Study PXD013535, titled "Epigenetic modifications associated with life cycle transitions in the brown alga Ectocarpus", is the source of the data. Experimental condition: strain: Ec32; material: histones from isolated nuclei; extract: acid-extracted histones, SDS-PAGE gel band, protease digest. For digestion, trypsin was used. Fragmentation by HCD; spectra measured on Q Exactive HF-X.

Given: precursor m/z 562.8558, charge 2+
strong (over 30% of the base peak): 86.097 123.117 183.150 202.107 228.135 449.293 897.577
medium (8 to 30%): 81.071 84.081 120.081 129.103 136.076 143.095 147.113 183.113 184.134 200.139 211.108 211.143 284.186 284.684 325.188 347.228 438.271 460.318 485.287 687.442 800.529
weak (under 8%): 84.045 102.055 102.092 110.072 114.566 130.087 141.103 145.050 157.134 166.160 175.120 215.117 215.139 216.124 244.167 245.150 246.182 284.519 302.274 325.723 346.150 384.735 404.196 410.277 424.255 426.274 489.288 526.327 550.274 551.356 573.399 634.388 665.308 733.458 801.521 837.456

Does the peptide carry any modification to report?
No reportable modification.

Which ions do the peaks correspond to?
147.113 (y1), 246.182 (y2), 347.228 (y3), 460.318 (y4), 573.399 (y5), 687.442 (y6), 800.529 (y7), 897.577 (y8), 449.293 (y8^2), 228.135 (b2), 325.188 (b3), 438.271 (b4), 129.103 (y1-H2O), 130.087 (y1-NH3), 211.108 (b2-NH3), 200.139 (a2), 410.277 (a4), 183.150 (int. PL-CO), 211.143 (int. PL), 215.139 (int. LT), 551.356 (int. PLNIL), 84.081 (K-NH3 immonium), 86.097 (L/I immonium)

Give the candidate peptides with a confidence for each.
LNPLNILTVK
Confidence: 99%
Other contenders: none found

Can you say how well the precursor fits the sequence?
Theory gives m/z 562.8555; the error is then +0.5 ppm.

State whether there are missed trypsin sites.
None present.